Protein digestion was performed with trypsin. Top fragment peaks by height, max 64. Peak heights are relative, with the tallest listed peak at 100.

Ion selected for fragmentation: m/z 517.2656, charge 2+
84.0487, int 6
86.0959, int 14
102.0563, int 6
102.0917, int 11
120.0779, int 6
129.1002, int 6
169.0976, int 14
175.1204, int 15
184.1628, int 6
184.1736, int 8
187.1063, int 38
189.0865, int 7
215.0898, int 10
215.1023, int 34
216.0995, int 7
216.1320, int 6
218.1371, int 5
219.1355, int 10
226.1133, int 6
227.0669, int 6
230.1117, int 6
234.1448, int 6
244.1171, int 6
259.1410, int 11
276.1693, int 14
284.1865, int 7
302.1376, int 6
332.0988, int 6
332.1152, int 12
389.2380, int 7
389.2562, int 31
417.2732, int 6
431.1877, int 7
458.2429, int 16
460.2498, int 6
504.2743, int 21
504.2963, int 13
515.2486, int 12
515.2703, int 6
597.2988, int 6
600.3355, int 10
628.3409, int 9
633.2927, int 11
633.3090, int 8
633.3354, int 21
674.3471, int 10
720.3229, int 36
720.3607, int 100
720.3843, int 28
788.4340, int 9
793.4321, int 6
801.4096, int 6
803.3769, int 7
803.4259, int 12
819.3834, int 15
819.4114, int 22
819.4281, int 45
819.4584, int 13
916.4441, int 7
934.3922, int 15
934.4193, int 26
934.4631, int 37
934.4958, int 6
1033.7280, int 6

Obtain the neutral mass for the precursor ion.
1032.517 Da, where the mass equals 2 times (m/z − 1.00728).

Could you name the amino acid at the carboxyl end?
The residue is arginine (R).

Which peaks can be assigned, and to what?
86.0959 [imm L/I], 102.0563 [imm E], 175.1204 [y1], 187.1063 [a2], 215.1023 [b2], 259.1410 [y2-NH3], 276.1693 [y2], 302.1376 [DVS internal], 332.1152 [SED internal], 389.2562 [y3], 431.1877 [DVSE internal], 504.2743 [y4], 633.3090 [y5], 720.3607 [y6], 801.4096 [y7-H2O], 819.4281 [y7], 916.4441 [y8-H2O], 934.4631 [y8]

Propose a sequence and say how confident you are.
1. VDVSEDLTR, probability 99%